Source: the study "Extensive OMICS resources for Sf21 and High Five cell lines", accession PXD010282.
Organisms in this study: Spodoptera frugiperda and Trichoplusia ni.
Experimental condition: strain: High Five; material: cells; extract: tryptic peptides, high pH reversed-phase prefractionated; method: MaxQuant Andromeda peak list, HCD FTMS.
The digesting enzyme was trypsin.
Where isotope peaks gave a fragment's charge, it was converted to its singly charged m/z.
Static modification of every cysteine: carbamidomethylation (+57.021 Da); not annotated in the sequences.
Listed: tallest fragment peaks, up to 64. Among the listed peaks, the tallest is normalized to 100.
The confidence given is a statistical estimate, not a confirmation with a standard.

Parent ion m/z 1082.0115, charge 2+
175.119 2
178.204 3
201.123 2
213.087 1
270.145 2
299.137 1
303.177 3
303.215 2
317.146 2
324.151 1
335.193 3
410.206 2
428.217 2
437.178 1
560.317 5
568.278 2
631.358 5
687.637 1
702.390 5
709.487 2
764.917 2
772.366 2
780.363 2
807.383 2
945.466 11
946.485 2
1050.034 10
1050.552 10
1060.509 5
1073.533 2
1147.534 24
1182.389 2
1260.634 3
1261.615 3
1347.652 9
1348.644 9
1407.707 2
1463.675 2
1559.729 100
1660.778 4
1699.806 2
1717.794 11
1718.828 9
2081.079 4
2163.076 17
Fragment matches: 175.119 = y1; 201.123 = int(SL); 213.087 = int(PD); 270.145 = b3-H2O; 303.177 = y3; 317.146 = int(SAGT); 428.217 = b5-H2O; 560.317 = y6; 631.358 = y7; 702.390 = y8; 780.363 = y16(2+); 945.466 = y10; 1060.509 = y11; 1147.534 = y12; 1260.634 = y13; 1347.652 = y14; 1348.644 = y14 13C; 1559.729 = y16; 1660.778 = y17; 1699.806 = y18-H2O; 1717.794 = y18
Best candidate: SSLSAGTPDSLSDNEAASGLGAR 99%
Chemical formula: C86H143N27O38; Theoretical neutral mass: 2162.0087 Da; Intensity explained: 70%; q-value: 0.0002; Order not shown by the fragments: S1-A5, P8-D9, N14-E15, S18-L20, G21-A22